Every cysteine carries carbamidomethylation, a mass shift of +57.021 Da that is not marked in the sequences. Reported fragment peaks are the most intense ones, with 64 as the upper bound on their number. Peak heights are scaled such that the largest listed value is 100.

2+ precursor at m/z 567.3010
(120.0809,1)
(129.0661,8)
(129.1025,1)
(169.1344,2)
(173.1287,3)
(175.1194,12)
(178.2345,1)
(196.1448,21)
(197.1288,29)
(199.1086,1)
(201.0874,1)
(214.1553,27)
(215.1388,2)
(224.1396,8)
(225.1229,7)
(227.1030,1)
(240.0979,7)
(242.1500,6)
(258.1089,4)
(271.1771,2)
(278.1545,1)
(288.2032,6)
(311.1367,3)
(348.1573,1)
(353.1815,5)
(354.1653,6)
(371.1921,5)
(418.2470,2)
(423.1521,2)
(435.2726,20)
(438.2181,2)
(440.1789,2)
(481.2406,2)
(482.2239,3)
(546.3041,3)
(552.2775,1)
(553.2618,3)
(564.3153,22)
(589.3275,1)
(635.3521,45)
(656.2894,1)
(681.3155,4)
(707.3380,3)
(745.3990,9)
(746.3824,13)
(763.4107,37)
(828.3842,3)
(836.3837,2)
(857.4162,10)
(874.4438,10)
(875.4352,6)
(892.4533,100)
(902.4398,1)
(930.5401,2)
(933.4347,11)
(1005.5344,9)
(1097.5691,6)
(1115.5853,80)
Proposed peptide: QIEQAEFIR
Match probability: 0.99
PTMs: none
Formula: C50H80N14O16
Calculated monoisotopic mass: 1132.5877 Da
Precursor mass error: -0.2 ppm
Backbone bonds with an ion: 8 of 8
Organism: Trichoplusia ni
Precursor neutral mass: 1132.587 Da
Residues the ladder does not order: none
Matched peaks:
120.0809 immonium F
175.1194 y1+
201.0874 int AE
214.1553 a2+
224.1396 b2-H2O+
225.1229 b2-NH3+
240.0979 int EQ-H2O
242.1500 b2+
258.1089 int EQ
271.1771 y2-NH3+
288.2032 y2+
348.1573 int AEF
353.1815 b3-H2O+
354.1653 b3-NH3+
371.1921 b3+
418.2470 y3-NH3+
435.2726 y3+
438.2181 y7-NH3++
481.2406 b4-H2O+
482.2239 b4-NH3+
546.3041 y4-H2O+
552.2775 b5-H2O+
553.2618 b5-NH3+
564.3153 y4+
635.3521 y5+
681.3155 b6-H2O+
745.3990 y6-H2O+
746.3824 y6-NH3+
763.4107 y6+
828.3842 b7-H2O+
874.4438 y7-H2O+
875.4352 y7-NH3+
892.4533 y7+
1005.5344 y8+

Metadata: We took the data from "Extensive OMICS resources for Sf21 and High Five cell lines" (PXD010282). Organisms in this study: Spodoptera frugiperda and Trichoplusia ni. The sample: strain: High Five; material: cells; extract: tryptic peptides, high pH reversed-phase prefractionated; method: MaxQuant Andromeda peak list, HCD FTMS. The protein sample was treated with trypsin for digestion. Fragment peaks have been charge-reduced to 1+ wherever their charge could be determined.